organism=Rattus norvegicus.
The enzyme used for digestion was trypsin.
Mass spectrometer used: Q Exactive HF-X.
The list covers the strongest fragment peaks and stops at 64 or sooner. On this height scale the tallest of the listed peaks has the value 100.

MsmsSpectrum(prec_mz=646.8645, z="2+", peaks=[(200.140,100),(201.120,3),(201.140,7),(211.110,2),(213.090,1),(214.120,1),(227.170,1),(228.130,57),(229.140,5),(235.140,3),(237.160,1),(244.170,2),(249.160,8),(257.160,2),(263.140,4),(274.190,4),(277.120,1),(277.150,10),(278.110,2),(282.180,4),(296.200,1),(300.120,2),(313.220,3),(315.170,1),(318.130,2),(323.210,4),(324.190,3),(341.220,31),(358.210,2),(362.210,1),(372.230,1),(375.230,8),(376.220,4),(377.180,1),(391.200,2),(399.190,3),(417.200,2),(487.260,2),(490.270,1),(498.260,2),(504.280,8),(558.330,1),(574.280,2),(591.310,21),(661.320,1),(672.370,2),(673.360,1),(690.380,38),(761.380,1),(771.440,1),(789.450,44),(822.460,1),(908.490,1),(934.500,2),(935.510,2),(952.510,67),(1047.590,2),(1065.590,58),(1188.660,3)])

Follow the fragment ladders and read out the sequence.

Precursor m/z 646.8645 at 2+ works out to 1291.714 Da neutral mass.

Beginning at water plus a proton (19.018), read the y ions from the C-terminus:
y2 274.190: +255.172 = possibly R + V (order not shown)
y3 375.230: +101.040 = T
y5 591.310: +216.080 = possibly C + L/I, or D + T, or E + S (order not shown)
y6 690.380: +99.070 = V
y8 952.510: +262.130 = possibly V + Y (order not shown)
y9 1065.590: +113.080 = L/I
Step from the last y ion to MH+: 227.13 = possibly A + R, or L/I + N, or Q + V (order not shown)

Beginning at a proton (1.007), read the b ions from the N-terminus:
b2 228.130: +227.123 = possibly A + R, or L/I + N, or Q + V (order not shown)
b3 341.220: +113.090 = L/I
b4 504.280: +163.060 = Y
b ion 789.450: +285.170 = a gap of unknown composition

Joining the ladders at b 504.280 and y 690.380: 99.07 = V
Joining the ladders at b 789.450 and y 591.310: 87.03 = S
Joining the ladders at b 789.450 and y 375.230: 129.05 = E

These singly charged ions give only part of the sequence: <gap 227.123>LYVVSET<gap 255.172>. L stands for leucine or isoleucine, which have the same mass.

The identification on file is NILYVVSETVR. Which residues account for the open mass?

227.123 Da is NI, whose residues add up to 227.127.
255.172 Da is VR, whose residues add up to 255.170.
Total: 1291.714 Da calculated, 1291.714 Da from the precursor.

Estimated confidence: 99%
Labelled peaks:
- 200.140: a2
- 952.510: y8
- 1065.590: y9
- 228.130: b2
- 789.450: b7
- 690.380: y6
- 341.220: b3
- 591.310: y5
- 504.280: b4
- 375.230: y3
- 376.220: int. LYV
- 323.210: b3-18
- 263.140: int. YV
- 274.190: y2
- 324.190: b3-17
- 313.220: a3
- 358.210: y3-17
- 257.160: y2-17
- 574.280: y5-17
- 935.510: y8-18 iso1
- 934.500: y8-18
- 300.120: int. SET-18
- 672.370: y6-18
- 318.130: int. SET
- 417.200: int. VSET
- 1047.590: y9-18
- 211.110: b2-17
- 487.260: b4-17
- 673.360: y6-17
- 362.210: int. YVV
- 771.440: b7-18